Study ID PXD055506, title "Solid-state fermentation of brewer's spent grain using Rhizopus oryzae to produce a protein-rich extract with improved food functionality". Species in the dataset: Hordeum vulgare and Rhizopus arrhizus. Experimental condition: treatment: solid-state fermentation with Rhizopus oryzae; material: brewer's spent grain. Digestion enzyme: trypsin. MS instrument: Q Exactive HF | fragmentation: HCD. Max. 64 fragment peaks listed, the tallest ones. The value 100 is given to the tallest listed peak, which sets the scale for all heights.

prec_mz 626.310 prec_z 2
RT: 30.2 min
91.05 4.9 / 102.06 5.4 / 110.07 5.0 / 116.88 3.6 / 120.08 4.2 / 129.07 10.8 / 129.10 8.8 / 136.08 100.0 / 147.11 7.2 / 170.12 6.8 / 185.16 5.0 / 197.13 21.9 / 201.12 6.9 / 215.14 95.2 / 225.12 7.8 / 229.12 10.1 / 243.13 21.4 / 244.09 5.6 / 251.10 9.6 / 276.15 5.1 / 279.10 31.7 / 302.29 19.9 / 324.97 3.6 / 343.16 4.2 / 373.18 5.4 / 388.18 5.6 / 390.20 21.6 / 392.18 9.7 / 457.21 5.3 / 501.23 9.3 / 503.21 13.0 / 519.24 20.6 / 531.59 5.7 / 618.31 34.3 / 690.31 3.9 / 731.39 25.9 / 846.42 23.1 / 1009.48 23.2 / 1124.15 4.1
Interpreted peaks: 147.11 y1+, 276.15 y2+, 390.20 y3+, 519.24 y4+, 618.31 y5+, 731.39 y6+, 846.42 y7+, 1009.48 y8+, 243.13 b2+, 129.10 y1-H2O+, 373.18 y3-NH3+, 501.23 y4-H2O+, 225.12 b2-H2O+, 388.18 b3-H2O+, 503.21 b4-H2O+, 102.06 a1+, 215.14 a2+, 201.12 internal DI-CO, 229.12 internal DI, 244.09 internal EN, 251.10 internal YD-CO, 279.10 internal YD, 343.16 internal VEN, 392.18 internal IYD, 136.08 imm. Y
Sequences that fit: {"EIYDIVENEK": "99%"}
Calculated monoisotopic mass: 1250.6030 Da
Matched intensity: 83%
Bond coverage: 8 of 9